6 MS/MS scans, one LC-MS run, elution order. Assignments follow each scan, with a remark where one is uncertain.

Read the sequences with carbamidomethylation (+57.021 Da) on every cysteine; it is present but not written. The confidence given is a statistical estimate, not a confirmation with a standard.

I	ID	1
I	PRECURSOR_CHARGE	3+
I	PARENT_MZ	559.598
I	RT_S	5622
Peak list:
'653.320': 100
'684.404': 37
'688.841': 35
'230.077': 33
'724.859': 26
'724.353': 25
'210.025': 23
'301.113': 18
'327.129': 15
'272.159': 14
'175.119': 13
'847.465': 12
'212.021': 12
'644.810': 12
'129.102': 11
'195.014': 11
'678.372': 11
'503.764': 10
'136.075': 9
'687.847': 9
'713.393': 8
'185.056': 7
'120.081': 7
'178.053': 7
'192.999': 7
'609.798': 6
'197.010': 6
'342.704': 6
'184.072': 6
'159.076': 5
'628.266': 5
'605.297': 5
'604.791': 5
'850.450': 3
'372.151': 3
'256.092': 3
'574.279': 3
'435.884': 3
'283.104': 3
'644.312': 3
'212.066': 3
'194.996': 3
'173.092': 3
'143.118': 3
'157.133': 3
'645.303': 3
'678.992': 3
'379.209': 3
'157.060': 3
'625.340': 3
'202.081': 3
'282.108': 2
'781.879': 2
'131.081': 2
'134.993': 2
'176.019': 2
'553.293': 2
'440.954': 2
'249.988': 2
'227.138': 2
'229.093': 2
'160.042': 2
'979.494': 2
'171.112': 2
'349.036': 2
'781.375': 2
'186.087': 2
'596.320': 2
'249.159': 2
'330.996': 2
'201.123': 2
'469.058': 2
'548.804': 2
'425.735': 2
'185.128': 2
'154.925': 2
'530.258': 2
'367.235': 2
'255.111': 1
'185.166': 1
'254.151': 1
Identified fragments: [(175.119, "y1"), (379.209, "y3"), (678.372, "y5"), (503.764, "y8 2+"), (604.791, "y10 2+"), (653.320, "y11 2+"), (688.841, "y12 2+"), (724.353, "y13 2+"), (781.375, "y14 2+"), (230.077, "b2"), (301.113, "b3"), (372.151, "b4"), (644.312, "y11-H2O 2+"), (644.810, "y11-NH3 2+"), (212.066, "b2-H2O"), (283.104, "b3-H2O"), (202.081, "a2"), (143.118, "internal IG-CO"), (171.112, "internal IG"), (186.087, "internal NA"), (628.266, "internal PSDRGD"), (120.081, "imm F"), (605.297, "y10 2+ 13C"), (724.859, "y13 2+ 13C"), (781.879, "y14 2+ 13C")]
Candidates:
  N(+0.98)NAAPSDRGDWIGFR | 0.75
  NN(+0.98)AAPSDRGDWIGFR | 0.25

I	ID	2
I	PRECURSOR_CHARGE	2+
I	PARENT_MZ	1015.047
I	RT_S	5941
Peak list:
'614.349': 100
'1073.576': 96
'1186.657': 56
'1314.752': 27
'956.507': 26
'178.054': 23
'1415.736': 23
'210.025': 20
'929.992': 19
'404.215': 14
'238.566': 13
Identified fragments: [(404.215, "y4"), (614.349, "y6"), (1073.576, "y11"), (1186.657, "y12"), (1314.752, "y13"), (929.992, "y19 2+"), (956.507, "b10"), (1415.736, "b15")]
Candidates:
  AVSADEAAKLGTSLTPLGAEK | 0.90
Intensity explained: 87%
Bonds covered: 6 of 20
Order not shown by the fragments: A1-V2, S3-A8, G11-T15, P16-L17, G18-K21

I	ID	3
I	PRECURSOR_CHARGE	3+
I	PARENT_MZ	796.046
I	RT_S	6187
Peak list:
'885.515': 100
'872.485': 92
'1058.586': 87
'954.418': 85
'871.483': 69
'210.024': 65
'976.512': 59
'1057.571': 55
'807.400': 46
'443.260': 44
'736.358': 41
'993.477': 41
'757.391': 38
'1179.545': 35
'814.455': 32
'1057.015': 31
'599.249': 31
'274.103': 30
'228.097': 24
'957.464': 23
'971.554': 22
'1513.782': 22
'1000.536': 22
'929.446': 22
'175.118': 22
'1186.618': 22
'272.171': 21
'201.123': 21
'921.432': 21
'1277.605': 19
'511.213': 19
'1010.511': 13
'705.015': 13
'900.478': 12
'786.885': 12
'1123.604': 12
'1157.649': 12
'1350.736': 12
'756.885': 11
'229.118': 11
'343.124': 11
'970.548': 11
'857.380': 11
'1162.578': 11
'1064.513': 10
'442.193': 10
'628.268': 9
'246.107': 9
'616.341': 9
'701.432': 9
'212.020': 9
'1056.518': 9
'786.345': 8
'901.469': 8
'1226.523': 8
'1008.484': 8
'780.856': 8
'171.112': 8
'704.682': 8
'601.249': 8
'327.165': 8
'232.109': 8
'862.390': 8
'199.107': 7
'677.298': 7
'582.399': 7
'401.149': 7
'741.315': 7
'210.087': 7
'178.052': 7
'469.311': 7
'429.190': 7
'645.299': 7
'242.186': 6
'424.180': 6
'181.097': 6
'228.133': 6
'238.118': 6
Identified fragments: [(175.118, "y1"), (272.171, "y2"), (701.432, "y6"), (885.515, "y8"), (443.260, "y8 2+"), (1000.536, "y9"), (1186.618, "y10"), (1513.782, "y13"), (757.391, "y13 2+"), (957.464, "y17 2+"), (1056.518, "y19 2+"), (274.103, "b3"), (511.213, "b6-H2O"), (246.107, "a3"), (401.149, "internal GPMD"), (599.249, "internal PTGPMD"), (1057.015, "y19 2+ 13C")]
Candidates:
  DGTPTGPMDPTQ(+0.98)WDPSSTLKPR with an M+1 precursor | 0.70
  DGTPTGPMDPTQWDPSSTLKPR with an M+2 precursor | 0.20

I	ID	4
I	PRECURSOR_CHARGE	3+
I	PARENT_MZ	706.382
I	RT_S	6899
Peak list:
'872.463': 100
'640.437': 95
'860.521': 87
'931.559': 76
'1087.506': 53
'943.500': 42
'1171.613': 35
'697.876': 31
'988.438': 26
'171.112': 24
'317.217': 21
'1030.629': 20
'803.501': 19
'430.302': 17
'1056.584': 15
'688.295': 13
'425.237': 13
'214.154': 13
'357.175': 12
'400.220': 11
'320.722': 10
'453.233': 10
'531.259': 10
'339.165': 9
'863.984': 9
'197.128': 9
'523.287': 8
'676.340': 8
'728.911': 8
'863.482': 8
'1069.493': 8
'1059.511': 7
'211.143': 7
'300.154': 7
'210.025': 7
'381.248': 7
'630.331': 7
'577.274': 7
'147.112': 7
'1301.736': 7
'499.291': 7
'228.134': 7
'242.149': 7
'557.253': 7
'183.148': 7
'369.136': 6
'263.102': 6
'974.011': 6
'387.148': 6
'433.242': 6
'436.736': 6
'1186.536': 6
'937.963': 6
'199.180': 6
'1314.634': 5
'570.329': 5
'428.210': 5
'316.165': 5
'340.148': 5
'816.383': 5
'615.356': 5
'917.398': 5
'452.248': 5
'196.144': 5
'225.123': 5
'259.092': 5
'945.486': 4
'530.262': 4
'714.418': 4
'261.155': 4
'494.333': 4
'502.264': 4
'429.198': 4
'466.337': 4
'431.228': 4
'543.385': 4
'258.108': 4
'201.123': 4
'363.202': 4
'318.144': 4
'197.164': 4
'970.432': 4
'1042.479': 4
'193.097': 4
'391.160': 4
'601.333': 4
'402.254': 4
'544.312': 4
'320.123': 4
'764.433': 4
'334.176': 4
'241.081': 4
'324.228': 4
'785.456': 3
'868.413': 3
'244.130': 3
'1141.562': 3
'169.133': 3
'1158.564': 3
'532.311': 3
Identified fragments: [(147.112, "y1"), (317.217, "y3"), (430.302, "y4"), (543.385, "y5"), (640.437, "y6"), (320.722, "y6 2+"), (803.501, "y7"), (402.254, "y7 2+"), (860.521, "y8"), (931.559, "y9"), (1030.629, "y10"), (1301.736, "y13"), (974.011, "y18 2+"), (171.112, "b2"), (300.154, "b3"), (429.198, "b4"), (557.253, "b5"), (688.295, "b6"), (816.383, "b7"), (988.438, "b9"), (1087.506, "b10"), (1314.634, "b13"), (970.432, "b9-H2O"), (1069.493, "b10-H2O"), (1059.511, "a10"), (183.148, "internal PL-CO"), (211.143, "internal PL"), (228.134, "internal VAG"), (241.081, "internal EE-H2O"), (244.130, "internal KN(+0.98)"), (258.108, "internal EQ"), (259.092, "internal EE"), (318.144, "internal GYP"), (324.228, "internal PLI"), (381.248, "internal PLIG"), (387.148, "internal EEQ"), (400.220, "internal KN(+0.98)GV"), (431.228, "internal GYPL"), (494.333, "internal PLIGL")]
Candidates:
  GIEEQMKN(+0.98)GVVAGYPLIGLK | 0.98
Intensity explained: 53%
Bonds covered: 16 of 19
Order not shown by the fragments: G1-I2, N8-G9, G18-L19

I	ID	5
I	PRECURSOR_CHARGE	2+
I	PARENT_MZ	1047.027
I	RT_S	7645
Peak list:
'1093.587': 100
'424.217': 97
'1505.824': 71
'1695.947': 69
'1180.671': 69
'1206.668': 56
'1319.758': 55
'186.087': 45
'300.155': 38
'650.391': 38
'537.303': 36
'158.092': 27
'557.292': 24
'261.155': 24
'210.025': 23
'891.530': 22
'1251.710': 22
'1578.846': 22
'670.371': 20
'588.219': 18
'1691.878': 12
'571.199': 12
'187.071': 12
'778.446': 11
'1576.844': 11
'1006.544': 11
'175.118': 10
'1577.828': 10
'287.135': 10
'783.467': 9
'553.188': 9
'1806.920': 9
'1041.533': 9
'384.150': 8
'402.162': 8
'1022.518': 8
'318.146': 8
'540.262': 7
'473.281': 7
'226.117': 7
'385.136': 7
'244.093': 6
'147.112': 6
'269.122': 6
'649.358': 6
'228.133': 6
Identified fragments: [(147.112, "y1"), (261.155, "y2"), (424.217, "y3"), (537.303, "y4"), (650.391, "y5"), (778.446, "y6"), (891.530, "y7"), (1006.544, "y8"), (1093.587, "y9"), (1206.668, "y10"), (1319.758, "y11"), (1505.824, "y13"), (1576.844, "y14"), (1691.878, "y15"), (1806.920, "y16"), (186.087, "b2"), (287.135, "b3"), (402.162, "b4"), (588.219, "b6"), (269.122, "b3-H2O"), (384.150, "b4-H2O"), (385.136, "b4-NH3"), (571.199, "b6-NH3"), (158.092, "a2"), (187.071, "internal N(+0.98)A"), (244.093, "internal N(+0.98)AG"), (300.155, "internal GEL")]
Candidates:
  NATDN(+0.98)AGELISDLQLIYNK | 0.95
Intensity explained: 69%
Bonds covered: 16 of 18
Order not shown by the fragments: N1-A2, G7-E8

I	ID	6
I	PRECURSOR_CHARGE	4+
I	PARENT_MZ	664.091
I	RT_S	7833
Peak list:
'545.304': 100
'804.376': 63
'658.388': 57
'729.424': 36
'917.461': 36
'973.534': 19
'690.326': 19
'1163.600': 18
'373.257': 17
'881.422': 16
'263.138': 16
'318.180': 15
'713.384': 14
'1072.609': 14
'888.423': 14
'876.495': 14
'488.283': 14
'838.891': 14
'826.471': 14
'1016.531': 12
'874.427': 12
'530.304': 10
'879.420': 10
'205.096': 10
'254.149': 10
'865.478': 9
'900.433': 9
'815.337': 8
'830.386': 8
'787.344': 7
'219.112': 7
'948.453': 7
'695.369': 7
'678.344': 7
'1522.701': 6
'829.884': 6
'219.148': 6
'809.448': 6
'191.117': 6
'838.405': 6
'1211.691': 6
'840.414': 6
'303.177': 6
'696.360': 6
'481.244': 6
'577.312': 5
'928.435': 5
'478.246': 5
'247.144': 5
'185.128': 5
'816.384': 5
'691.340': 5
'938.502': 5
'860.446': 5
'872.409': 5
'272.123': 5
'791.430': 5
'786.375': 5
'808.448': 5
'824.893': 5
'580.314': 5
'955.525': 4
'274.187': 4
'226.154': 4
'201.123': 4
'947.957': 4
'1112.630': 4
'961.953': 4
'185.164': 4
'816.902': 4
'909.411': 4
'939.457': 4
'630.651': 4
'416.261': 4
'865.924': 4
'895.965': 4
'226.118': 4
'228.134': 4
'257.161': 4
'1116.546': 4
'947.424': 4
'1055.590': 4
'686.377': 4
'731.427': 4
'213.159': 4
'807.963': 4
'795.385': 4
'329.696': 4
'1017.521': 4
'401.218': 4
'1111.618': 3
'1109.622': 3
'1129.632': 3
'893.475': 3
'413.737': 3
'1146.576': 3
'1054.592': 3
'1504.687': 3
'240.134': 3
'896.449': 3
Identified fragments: [(274.187, "y2"), (373.257, "y3"), (488.283, "y4"), (545.304, "y5"), (658.388, "y6"), (329.696, "y6 2+"), (729.424, "y7"), (876.495, "y8"), (1129.632, "y11"), (691.340, "y19 3+"), (205.096, "b2"), (318.180, "b3"), (481.244, "b4"), (580.314, "b5"), (947.424, "b8"), (1522.701, "b13"), (838.891, "b15 2+"), (888.423, "b16 2+"), (961.953, "b17 2+"), (257.161, "y2-NH3"), (1111.618, "y11-H2O"), (1504.687, "b13-H2O"), (829.884, "b15-H2O 2+"), (830.386, "b15-NH3 2+"), (879.420, "b16-H2O 2+"), (185.128, "internal AI"), (191.117, "internal FA-CO"), (219.112, "internal FA"), (219.148, "internal VF-CO"), (247.144, "internal VF"), (254.149, "internal VPG"), (263.138, "internal YV"), (272.123, "internal GDV"), (401.218, "internal PGVF"), (1112.630, "y11-H2O 13C")]
Candidates:
  GFIYVDDHCKTSVPGVFAIGDVVR with an M+2 precursor | 0.98
Intensity explained: 46%
Bonds covered: 14 of 23
Order not shown by the fragments: G1-F2, D6-H8, C9-V13, P14-G15, V23-R24

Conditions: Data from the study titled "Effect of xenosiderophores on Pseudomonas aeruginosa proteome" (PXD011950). In terms of species, the sample is from Pseudomonas aeruginosa PAO1. Sample details: strain: PAO1; material: cell lysate; medium: iron-starvation medium. Proteins were digested with trypsin. Which instrument? Q Exactive.